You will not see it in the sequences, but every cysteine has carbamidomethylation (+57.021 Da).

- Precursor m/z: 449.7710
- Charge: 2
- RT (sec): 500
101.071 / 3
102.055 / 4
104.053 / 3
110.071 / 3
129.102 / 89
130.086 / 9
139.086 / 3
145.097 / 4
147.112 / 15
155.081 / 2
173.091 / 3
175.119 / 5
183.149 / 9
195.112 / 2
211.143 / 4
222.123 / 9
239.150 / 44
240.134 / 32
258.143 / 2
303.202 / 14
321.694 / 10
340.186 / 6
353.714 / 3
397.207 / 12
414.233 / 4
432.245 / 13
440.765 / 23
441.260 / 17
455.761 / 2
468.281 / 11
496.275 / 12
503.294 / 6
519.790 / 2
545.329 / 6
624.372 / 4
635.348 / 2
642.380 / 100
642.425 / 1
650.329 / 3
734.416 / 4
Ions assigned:
y1 147.112
y3 303.202
y4 432.245
y5 545.329
y6 642.380
y6++ 321.694
y1-H2O 129.102
y1-NH3 130.086
y4-H2O 414.233
y6-H2O 624.372
b2-H2O 239.150
b2-NH3 240.134
b6-H2O 635.348
b7-H2O 734.416
a1 101.071
precursor-H2O++ 440.765
precursor-NH3++ 441.260
int(PI-CO) 183.149
int(PI) 211.143
int(PIE) 340.186
int(PIEG) 397.207
int(KPIE) 468.281
int(PIEGV) 496.275
imm E 102.055
Proposed peptide: QKPIEGVK
P(correct): 0.99
Next best: n/a
Molecular formula: C40H71N11O12
Calculated monoisotopic mass: 897.5284 Da
Share of listed intensity explained: 89%
Bonds covered: 5 of 7
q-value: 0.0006
Protein's organism: Homo sapiens
Neutral mass: 897.527 Da
Residues the ladder does not order: Q1-K2, G6-V7

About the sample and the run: Sample origin: Homo sapiens. Experimental condition: material: right atrium biopsy; clinical group: mitral valve regurgitation; fraction: 12. Proteolytic enzyme: trypsin. Fragmentation: HCD; instrument: Q Exactive.